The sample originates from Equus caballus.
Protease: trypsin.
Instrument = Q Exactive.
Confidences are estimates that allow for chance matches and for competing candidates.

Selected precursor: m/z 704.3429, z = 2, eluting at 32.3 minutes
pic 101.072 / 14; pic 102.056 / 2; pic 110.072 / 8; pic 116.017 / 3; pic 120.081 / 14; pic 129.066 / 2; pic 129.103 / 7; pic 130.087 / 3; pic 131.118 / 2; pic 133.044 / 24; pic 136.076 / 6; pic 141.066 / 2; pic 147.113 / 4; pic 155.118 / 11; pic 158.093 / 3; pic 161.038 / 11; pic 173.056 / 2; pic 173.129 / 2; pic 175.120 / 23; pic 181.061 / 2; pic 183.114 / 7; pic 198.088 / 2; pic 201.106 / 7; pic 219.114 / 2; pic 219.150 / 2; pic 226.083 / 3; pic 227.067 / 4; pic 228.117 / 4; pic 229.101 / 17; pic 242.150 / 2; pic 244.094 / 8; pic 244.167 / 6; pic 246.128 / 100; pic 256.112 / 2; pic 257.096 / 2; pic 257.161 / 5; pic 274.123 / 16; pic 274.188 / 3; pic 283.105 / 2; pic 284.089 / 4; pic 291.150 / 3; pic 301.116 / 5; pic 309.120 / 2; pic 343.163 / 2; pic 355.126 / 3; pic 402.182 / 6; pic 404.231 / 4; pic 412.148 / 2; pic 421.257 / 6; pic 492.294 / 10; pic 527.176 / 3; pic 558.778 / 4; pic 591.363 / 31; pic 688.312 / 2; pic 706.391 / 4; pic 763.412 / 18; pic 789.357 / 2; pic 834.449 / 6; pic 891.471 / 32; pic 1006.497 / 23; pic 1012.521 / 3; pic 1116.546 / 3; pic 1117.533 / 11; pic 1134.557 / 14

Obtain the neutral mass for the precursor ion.
Computed: 1406.671 Da. Method: (m/z − 1.00728) × 2.

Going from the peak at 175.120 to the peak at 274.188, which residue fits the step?
gap=99.068; residue=valine (V); residue mass=99.068

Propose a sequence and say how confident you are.
C(+57.02)LQDGAGDVAFVR (confidence 99%)

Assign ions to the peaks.
101.072 Imm-Q
120.081 Imm-F
129.066 GA internal
133.044 a1
158.093 y1-NH3
173.056 DG internal
175.120 y1
219.114 AF internal
242.150 LQ internal
244.094 QD internal
246.128 a2
256.112 b2-H2O
257.161 y2-NH3
274.123 b2
274.188 y2
301.116 QDG internal
343.163 AGDV internal
402.182 b3
404.231 y3-NH3
421.257 y3
492.294 y4
558.778 y11-H2O^2
591.363 y5
706.391 y6
763.412 y7
834.449 y8
891.471 y9
1006.497 y10
1116.546 y11-H2O
1117.533 y11-NH3
1134.557 y11

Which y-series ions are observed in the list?
y1, y2, y3, y4, y5, y6, y7, y8, y9, y10 and y11.